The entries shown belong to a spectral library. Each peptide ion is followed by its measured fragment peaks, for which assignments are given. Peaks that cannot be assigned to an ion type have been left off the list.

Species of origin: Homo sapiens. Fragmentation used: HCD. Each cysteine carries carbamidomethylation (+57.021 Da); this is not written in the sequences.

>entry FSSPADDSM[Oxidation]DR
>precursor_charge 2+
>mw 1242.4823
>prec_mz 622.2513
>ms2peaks
120.081;0.397 = immonium F
141.102;0.051 = internal PA-CO
157.097;0.067 = internal SP-CO
169.097;0.045 = internal PA
175.119;0.171 = y1+
185.093;0.122 = internal SP
207.113;0.198 = a2+
217.098;0.352 = b2-H2O+
235.108;0.062 = b2+
238.120;0.189 = internal SPA-H2O
256.130;0.041 = internal SPA
284.124;0.043 = internal PAD
290.145;0.031 = y2+
304.130;0.290 = b3-H2O+
429.685;0.121 = y8-CH4SO++
461.683;1.000 = y8++
473.197;0.062 = y9-CH4SO++
496.194;0.236 = y9-H2O++
505.200;0.284 = y9++
524.216;0.170 = y4+
639.236;0.218 = y5+
690.273;0.134 = y6-CH4SO+
754.268;0.586 = y6+
761.311;0.143 = y7-CH4SO+
825.301;0.411 = y7+
858.361;0.272 = y8-CH4SO+
922.358;0.582 = y8+
945.397;0.150 = y9-CH4SO+
1009.397;0.205 = y9+
1096.430;0.125 = y10+
Confidence: very high

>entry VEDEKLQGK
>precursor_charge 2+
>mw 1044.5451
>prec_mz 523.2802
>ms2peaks
129.103;0.167 = y1-H2O+
147.113;0.040 = y1+
201.123;1.000 = a2+
204.135;0.189 = y2+
229.119;0.327 = b2+
245.078;0.040 = internal ED
314.182;0.036 = y3-H2O+
315.168;0.081 = y3-NH3+
332.194;0.093 = y3+
342.705;0.026 = y6-H2O++
344.145;0.084 = b3+
409.223;0.248 = y7++
445.279;0.174 = y4+
464.742;0.225 = y8-H2O++
473.744;0.283 = y8++
486.256;0.081 = internal DEKL
514.280;0.024 = precursor-H2O++
514.767;0.073 = precursor-NH3++
573.375;0.089 = y5+
702.414;0.199 = y6+
714.364;0.045 = b6+
799.433;0.041 = y7-H2O+
800.406;0.034 = y7-NH3+
817.443;0.789 = y7+
842.423;0.028 = b7+
928.479;0.091 = y8-H2O+
946.485;0.340 = y8+
Confidence: very high

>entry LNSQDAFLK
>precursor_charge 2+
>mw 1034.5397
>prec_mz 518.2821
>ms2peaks
120.083;0.104 = immonium F
129.104;0.111 = y1-H2O+
130.088;0.117 = y1-NH3+
147.115;0.209 = y1+
200.142;0.129 = a2+
211.111;0.292 = b2-NH3+
216.101;0.047 = internal SQ
228.137;0.347 = b2+
242.189;0.023 = y2-H2O+
260.200;0.203 = y2+
297.157;0.035 = b3-H2O+
298.145;0.019 = b3-NH3+
313.120;0.023 = internal SQD-H2O
315.136;0.018 = internal QDA
315.170;0.125 = b3+
331.130;0.086 = internal SQD
334.144;0.165 = internal DAF
402.168;0.106 = internal SQDA
407.271;0.210 = y3+
426.202;0.018 = b4-NH3+
445.177;0.061 = internal NSQD
447.230;0.038 = internal DAFL
452.734;0.023 = y8-H2O++
478.309;0.239 = y4+
593.337;0.375 = y5+
703.391;0.021 = y6-H2O+
704.371;0.114 = y6-NH3+
721.395;0.139 = y6+
759.345;0.065 = b7-NH3+
790.418;0.049 = y7-H2O+
808.431;1.000 = y7+
905.451;0.282 = y8-NH3+
922.476;0.502 = y8+
Confidence: very high

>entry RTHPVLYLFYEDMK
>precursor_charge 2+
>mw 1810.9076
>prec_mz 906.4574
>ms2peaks
110.072;0.152 = immonium H
120.081;0.256 = immonium F
129.102;0.436 = y1-H2O+
130.086;0.229 = y1-NH3+
136.075;0.354 = immonium Y
147.113;0.341 = y1+
169.133;0.092 = internal PV-CO
197.128;0.080 = internal PV
239.113;0.266 = internal TH
260.142;0.160 = y2-H2O+
277.154;0.063 = internal LY
278.153;1.000 = y2+
283.144;0.146 = internal FY-CO
293.112;0.065 = internal YE
310.213;0.058 = internal PVL
311.139;0.067 = internal FY
393.180;0.235 = y3+
395.215;0.234 = b3+
408.138;0.271 = internal YED
434.243;0.328 = b7++
490.786;0.286 = b8++
504.214;0.078 = y4-H2O+
522.225;0.082 = y4+
555.210;0.089 = internal FYED
563.343;0.102 = a5+
564.322;0.101 = b9++
586.357;0.060 = internal PVLYL
591.335;0.265 = b5+
676.426;0.089 = a6+
685.285;0.242 = y5+
704.418;0.352 = b6+
710.371;0.064 = b11++
767.890;0.171 = b12++
839.487;0.089 = a7+
867.482;0.371 = b7+
897.952;0.162 = precursor-NH3++
945.428;0.090 = y7+
952.575;0.234 = a8+
980.566;0.509 = b8+
1099.644;0.156 = a9+
1108.490;0.070 = y8+
1127.624;0.398 = b9+
1262.695;0.072 = a10+
1263.696;0.093 = a10+ M+1
1290.701;0.161 = b10+
1417.708;0.082 = y11+
1419.738;0.149 = b11+
1534.766;0.649 = b12+
Confidence: very high

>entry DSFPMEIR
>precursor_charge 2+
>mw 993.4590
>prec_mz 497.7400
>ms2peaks
120.081;0.841 = immonium F
158.093;0.015 = y1-NH3+
175.072;0.069 = a2+
175.120;0.084 = y1+
185.057;0.039 = b2-H2O+
201.107;0.052 = internal PM-CO
203.067;0.072 = b2+
217.135;0.018 = internal FP-CO
229.101;0.033 = internal PM
245.130;0.011 = internal FP
288.204;0.188 = y2+
323.174;0.351 = y5++
332.125;0.075 = b3-H2O+
358.144;0.058 = internal PME
396.708;0.045 = y6++
417.248;0.075 = y3+
471.228;0.015 = internal PMEI
548.289;0.180 = y4+
628.316;0.042 = y5-NH3+
645.341;1.000 = y5+
792.411;0.079 = y6+
Confidence: high
Could also be: DSFPMELR [very low]

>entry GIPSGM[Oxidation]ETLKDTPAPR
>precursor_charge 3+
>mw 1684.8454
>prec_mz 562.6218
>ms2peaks
143.118;0.720 = a2+
157.097;0.204 = internal PS-CO
167.081;0.025 = internal PS-H2O
171.112;0.089 = b2+
175.118;0.063 = y1+
185.092;0.114 = internal PS
220.634;0.073 = y4++
255.144;0.132 = y2-NH3+
272.172;0.084 = y2+
343.209;0.052 = y3+
389.149;0.028 = internal PSGM[Oxidation]
392.719;0.097 = y7++
440.261;0.701 = y4+
499.785;0.053 = y9++
505.920;0.627 = y14+++
518.191;0.086 = internal PSGM[Oxidation]E
541.309;1.000 = y5+
564.307;0.030 = y10++
619.242;0.045 = internal PSGM[Oxidation]ET
634.334;0.225 = y12-CH4SO++
638.327;0.063 = y6-H2O+
656.335;0.643 = y6+
666.334;0.229 = y12++
677.850;0.451 = y13-CH4SO++
700.843;0.104 = y13-H2O++
709.850;0.562 = y13++
726.378;0.236 = y14-CH4SO++
758.375;0.188 = y14++
784.427;0.238 = y7+
897.516;0.107 = y8+
998.560;0.076 = y9+
1127.593;0.026 = y10+
Confidence: very high